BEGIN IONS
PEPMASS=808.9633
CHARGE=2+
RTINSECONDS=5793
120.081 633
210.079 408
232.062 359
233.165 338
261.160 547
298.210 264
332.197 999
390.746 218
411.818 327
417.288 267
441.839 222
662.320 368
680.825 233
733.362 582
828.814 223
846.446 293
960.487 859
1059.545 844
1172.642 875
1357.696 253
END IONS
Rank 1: FLALLVNLAC[+57.0215]VEVR
Assignment confidence: almost certain
PTMs: carbamidomethylation on C10 | Formula: C74H125N19O19S | Calculated monoisotopic mass: 1615.9120 Da | Precursor error: +0.0 ppm | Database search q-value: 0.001 | Protein match: Neurochondrin (Ncdn, Q9Z0E0) | Location: 306-319 | Protein's organism: Mus musculus | Residues the ladder does not order: F1-L2, C10-R14
Peaks accounted for:
* 662.320 = y(5)
* 733.362 = y(6)
* 846.446 = y(7)
* 960.487 = y(8)
* 1059.545 = y(9)
* 1172.642 = y(10)
* 261.160 = b(2)
* 332.197 = b(3)
* 233.165 = a(2)
* 298.210 = int LAL
* 120.081 = imm. F

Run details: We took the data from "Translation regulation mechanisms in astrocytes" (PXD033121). The specimen is from Mus musculus. The digestion used trypsin. Peptides were fragmented with HCD and the spectra were recorded on Q Exactive HF.